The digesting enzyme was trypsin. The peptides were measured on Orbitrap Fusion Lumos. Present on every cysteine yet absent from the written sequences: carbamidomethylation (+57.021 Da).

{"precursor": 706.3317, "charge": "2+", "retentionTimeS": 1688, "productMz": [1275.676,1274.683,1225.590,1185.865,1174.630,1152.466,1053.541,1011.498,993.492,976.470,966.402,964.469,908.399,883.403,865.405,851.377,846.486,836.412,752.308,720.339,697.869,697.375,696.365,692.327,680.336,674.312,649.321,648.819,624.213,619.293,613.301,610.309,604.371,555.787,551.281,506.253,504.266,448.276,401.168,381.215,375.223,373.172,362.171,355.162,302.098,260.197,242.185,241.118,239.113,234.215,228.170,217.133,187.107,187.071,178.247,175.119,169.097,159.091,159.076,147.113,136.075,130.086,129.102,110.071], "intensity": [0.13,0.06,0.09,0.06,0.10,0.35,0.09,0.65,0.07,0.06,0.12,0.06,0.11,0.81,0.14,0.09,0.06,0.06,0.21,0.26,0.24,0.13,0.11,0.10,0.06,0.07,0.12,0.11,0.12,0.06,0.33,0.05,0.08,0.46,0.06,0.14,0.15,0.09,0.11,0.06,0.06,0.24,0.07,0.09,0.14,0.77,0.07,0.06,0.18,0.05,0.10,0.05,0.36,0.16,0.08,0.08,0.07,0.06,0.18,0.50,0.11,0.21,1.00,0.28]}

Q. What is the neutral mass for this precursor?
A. A neutral mass of 1410.649 Da follows from (m/z − 1.00728) × 2.

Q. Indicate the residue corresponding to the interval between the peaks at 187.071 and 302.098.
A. It works out to 115.027, which fits aspartate (D) (residue mass 115.027).

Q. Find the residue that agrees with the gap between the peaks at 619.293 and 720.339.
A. Delta = 101.046; match: threonine (T) (residue mass 101.048).

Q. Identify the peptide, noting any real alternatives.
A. DADVKYTDEDLK (confidence 99%)

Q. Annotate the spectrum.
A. 129.102: y1-H2O, 130.086: y1-NH3, 136.075: immonium Y, 147.113: y1, 159.076: a2, 187.071: b2, 228.170: internal VK, 242.185: y2-H2O, 260.197: y2, 302.098: b3, 373.172: a4, 375.223: y3, 401.168: b4, 504.266: y4, 506.253: y8²⁺, 555.787: y9²⁺, 613.301: y10²⁺, 619.293: y5, 648.819: y11²⁺, 649.321: y11²⁺+i, 674.312: b6-H2O, 692.327: b6, 720.339: y6, 883.403: y7, 908.399: b8, 993.492: y8-H2O, 1011.498: y8, 1152.466: b10, 1225.590: y10

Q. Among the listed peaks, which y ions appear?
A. y1, y2, y3, y4, y5, y6, y7, y8, y9, y10 and y11.

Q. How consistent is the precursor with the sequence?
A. The expected m/z is 706.3330, making the error -1.8 ppm.

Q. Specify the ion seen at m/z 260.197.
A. The signal at m/z 260.197 is annotated y2: the last 2 residues (LK), charge 1+.

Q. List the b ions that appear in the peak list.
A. b2, b3, b4, b6, b8 and b10.